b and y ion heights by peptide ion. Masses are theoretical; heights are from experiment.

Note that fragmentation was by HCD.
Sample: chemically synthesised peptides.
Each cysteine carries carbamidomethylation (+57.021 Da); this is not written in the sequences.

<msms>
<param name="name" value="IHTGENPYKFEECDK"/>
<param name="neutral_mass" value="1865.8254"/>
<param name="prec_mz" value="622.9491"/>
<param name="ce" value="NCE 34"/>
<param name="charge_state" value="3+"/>
<x>1329.58 1215.54 1118.48 955.42 912.42 877.38 827.32 808.85 758.32 749.36 729.81 680.26 665.29 652.30 608.27 559.74 551.21 538.26 478.21 422.17 414.17 352.20 326.66 262.14 251.15 147.11</x>
<h>4 23 12 51 6 7 100 50 19 3 3 31 16 49 26 3 28 8 9 36 2 12 4 20 94 31</h>
<label>"y10" "y9" "y8" "y7" "b8" "y14^2+" "y6" "y13^2+" "y12^2+" "b7" "y11^2+" "y5" "y10^2+" "b6" "y9^2+" "y8^2+" "y4" "b5" "y7^2+" "y3" "y6^2+" "b3" "b6^2+" "y2" "b2" "y1"</label>
</msms>

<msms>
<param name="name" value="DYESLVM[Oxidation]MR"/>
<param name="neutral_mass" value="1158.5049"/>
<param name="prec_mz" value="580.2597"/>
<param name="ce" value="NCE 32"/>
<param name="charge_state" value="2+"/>
<x>881.42 752.38 665.35 608.26 552.26 495.17 453.19 408.14 333.18 306.16 279.10 276.64 175.12</x>
<h>69 100 34 1 76 7 41 20 3 16 73 3 14</h>
<label>"y7" "y6" "y5" "b5" "y4" "b4" "y3" "b3" "y5^2+" "y2" "b2" "y4^2+" "y1"</label>
</msms>

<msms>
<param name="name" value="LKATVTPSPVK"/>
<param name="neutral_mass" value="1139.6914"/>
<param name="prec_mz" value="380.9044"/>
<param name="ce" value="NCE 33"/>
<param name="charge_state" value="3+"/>
<x>828.48 628.37 614.39 527.32 513.34 430.27 414.27 343.23 314.69 313.22 307.70 264.16 246.18 242.19 147.11</x>
<h>1 7 3 81 18 43 14 100 2 2 5 36 13 8 36</h>
<label>"y8" "y6" "b6" "y5" "b5" "y4" "b4" "y3" "y6^2+" "b3" "b6^2+" "y5^2+" "y2" "b2" "y1"</label>
</msms>